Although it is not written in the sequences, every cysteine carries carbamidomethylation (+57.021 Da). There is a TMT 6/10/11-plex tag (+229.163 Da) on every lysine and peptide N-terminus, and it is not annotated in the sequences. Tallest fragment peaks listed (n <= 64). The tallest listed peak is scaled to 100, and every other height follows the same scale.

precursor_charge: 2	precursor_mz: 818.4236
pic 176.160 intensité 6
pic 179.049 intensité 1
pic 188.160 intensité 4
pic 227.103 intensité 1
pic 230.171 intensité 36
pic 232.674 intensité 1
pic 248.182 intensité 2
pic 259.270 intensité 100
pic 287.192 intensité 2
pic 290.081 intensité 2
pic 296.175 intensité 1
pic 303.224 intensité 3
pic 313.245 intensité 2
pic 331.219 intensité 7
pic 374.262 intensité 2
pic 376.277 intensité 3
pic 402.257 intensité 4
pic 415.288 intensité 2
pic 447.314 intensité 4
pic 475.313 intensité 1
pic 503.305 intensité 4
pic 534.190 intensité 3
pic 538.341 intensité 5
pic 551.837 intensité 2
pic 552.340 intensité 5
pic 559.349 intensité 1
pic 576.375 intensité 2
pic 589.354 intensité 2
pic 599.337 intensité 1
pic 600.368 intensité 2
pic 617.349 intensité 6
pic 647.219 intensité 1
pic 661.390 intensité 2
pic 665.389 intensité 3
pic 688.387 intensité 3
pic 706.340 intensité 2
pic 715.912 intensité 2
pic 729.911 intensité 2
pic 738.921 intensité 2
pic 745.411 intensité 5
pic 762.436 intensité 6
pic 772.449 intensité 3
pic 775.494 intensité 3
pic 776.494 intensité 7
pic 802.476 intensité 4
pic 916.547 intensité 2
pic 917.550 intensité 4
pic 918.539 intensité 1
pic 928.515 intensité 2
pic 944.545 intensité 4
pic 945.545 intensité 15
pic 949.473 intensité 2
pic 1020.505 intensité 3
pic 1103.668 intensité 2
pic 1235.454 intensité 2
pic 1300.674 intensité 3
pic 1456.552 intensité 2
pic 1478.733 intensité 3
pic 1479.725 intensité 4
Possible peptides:
- TATNAGKPEEC - very likely
PTMs: only the fixed ones | Formula: C62[13C]8H116N16[15N]2O24S | Precursor error: -0.8 ppm | Matched intensity: 27% | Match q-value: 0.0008 | From protein: Uncharacterized protein SufA (sufA, O32113)
Marked peaks: 179.049 = y1 | 230.171 = intact tag | 290.081 = y2-H2O | 303.224 = a1 | 331.219 = b1 | 374.262 = a2 | 402.257 = b2 | 475.313 = a3 | 503.305 = b3 | 534.190 = y4 | 551.837 = b7^2 | 589.354 = a4 | 599.337 = b4-H2O | 600.368 = b8^2 | 617.349 = b4 | 688.387 = b5 | 745.411 = b6

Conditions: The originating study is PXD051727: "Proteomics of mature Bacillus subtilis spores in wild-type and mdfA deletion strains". Sampled organism(s): Bacillus subtilis PY79. Proteins were cut into peptides with trypsin. The experiment used Orbitrap Fusion as its mass spectrometer.